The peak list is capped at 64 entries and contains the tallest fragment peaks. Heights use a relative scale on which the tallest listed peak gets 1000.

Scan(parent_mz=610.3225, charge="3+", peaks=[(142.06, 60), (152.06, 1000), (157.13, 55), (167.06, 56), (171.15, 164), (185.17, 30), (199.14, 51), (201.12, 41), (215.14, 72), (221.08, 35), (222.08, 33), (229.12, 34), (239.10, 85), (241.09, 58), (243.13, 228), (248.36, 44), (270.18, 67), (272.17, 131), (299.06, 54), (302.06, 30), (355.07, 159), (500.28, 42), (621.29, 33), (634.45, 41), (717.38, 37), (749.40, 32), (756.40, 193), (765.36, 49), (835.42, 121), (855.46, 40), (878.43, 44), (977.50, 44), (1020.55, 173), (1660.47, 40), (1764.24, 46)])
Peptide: RNVDGTIVEQSSSAIPR
Confidence in the match: fairly confident
Other contenders: none
PTMs: none
Bond coverage: 4 of 16
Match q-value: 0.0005
Protein match: tRNA (adenine(58)-N(1))-methyltransferase catalytic subunit TRMT61A (CELE_W02A11.1, G5EGR8)
Order not fixed by the main ion series: R1-I7, E9-Q10, S11-I15, P16-R17
Matched peaks:
| m/z | ion |
|---|---|
| 272.17 | y(2) |
| 717.38 | y(7) |
| 756.40 | b(7) |
| 855.46 | b(8) |

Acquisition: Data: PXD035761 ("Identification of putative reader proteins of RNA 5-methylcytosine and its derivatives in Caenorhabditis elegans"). The sample is from Caenorhabditis elegans. Conditions of this sample: material: whole worm lysate, RNA bait pulldown; time: gravid adult; medium: NGM plates with E. coli HB101. The proteins were cleaved with trypsin. Spectrometer: Q Exactive. Processing: isotope clusters collapsed and converted to charge 1; other peaks left as measured.